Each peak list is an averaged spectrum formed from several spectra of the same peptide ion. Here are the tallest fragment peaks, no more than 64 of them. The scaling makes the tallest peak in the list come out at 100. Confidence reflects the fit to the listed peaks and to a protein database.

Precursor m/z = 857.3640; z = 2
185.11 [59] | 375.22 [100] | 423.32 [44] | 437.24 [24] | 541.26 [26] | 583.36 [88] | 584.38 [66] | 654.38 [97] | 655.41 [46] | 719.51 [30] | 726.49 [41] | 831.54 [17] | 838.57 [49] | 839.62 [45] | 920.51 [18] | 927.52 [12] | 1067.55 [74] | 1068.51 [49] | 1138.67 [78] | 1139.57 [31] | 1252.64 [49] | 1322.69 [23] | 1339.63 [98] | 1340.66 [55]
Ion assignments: 423.32 y3 | 583.36 y4 | 654.38 y5 | 838.57 y7 | 1067.55 y9 | 1138.67 y10 | 1252.64 y11 | 1339.63 y12 | 375.22 b3 | 1322.69 y12-NH3 | 655.41 y5+i | 1068.51 y9+i | 1139.57 y10+i | 1340.66 y12+i
Assignment: C(+57.02)DVSNADNLAAC(+57.02)FEK
Match probability: 99%
Next best: nothing close
PTMs: carbamidomethylation on C1 and carbamidomethylation on C12
Formula: C69H108N20O27S2
Calculated monoisotopic mass: 1712.7134 Da
Order taken from the database: C1-V3, D7-N8, L9-A10, F13-K15

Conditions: The analysed material came from Zea mays. Spectra were acquired by HCD fragmentation. Low-resolution MS/MS; allow 0.5 m/z on fragment masses.